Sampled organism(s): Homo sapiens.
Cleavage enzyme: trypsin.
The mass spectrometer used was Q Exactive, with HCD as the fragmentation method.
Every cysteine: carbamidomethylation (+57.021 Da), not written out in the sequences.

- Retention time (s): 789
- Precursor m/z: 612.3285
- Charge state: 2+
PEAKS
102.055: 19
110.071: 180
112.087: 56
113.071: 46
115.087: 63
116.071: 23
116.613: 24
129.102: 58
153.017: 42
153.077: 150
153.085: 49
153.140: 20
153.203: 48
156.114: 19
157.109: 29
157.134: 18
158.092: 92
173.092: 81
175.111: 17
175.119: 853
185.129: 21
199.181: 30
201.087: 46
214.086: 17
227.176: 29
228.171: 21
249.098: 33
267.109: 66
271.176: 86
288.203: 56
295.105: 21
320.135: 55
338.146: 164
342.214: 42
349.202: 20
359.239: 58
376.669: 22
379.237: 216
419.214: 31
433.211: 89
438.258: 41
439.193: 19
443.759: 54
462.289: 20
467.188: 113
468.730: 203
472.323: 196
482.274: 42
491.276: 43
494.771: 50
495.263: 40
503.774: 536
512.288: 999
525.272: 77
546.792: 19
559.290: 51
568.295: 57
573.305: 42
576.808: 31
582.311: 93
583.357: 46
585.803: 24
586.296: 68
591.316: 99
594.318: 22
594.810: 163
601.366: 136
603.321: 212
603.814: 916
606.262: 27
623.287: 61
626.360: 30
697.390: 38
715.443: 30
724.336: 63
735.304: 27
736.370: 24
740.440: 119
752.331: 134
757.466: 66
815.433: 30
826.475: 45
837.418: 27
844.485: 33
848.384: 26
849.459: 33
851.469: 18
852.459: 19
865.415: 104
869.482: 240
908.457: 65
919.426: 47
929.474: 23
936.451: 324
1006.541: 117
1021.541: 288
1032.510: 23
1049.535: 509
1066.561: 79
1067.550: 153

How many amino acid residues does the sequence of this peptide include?
It has 10 residues.

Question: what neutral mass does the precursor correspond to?
Taking the proton mass 1.00728 off the m/z and then multiplying by 2 gives 1222.642 Da.

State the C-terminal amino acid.
Residue: arginine (R).

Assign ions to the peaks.
175.119: y1 +R; 288.203: y2 +L; 359.239: y3 +A; 472.323: y4 +L; 601.366: y5 +E; 757.466: y6 +R; 379.237: y6^2; 443.759: y7^2 +E; 512.288: y8^2 +H; 576.808: y9^2 +E; 201.087: b2 +AE; 338.146: b3 +H; 467.188: b4 +E; 623.287: b5 +R; 752.331: b6 +E; 376.669: b6^2; 865.415: b7 +L; 433.211: b7^2; 936.451: b8 +A; 468.730: b8^2; 1049.535: b9 +L; 525.272: b9^2; 157.109: y1-H2O; 158.092: y1-NH3; 271.176: y2-NH3; 342.214: y3-NH3; 583.357: y5-H2O; 740.440: y6-NH3; 869.482: y7-NH3; 1006.541: y8-NH3; 503.774: y8-NH3^2; 568.295: y9-NH3^2; 320.135: b3-H2O; 606.262: b5-NH3; 735.304: b6-NH3; 848.384: b7-NH3; 919.426: b8-NH3; 1032.510: b9-NH3; 173.092: a2; 439.193: a4; 724.336: a6; 837.418: a7; 908.457: a8; 1021.541: a9; 603.321: precursor-H2O^2; 603.814: precursor-NH3^2; 157.134: LA-CO internal; 185.129: LA internal; 249.098: EH-H2O internal; 267.109: EH internal; 102.055: immonium E; 110.071: immonium H; 112.087: immonium R-NH3

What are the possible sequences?
  AEHERELALR (99%)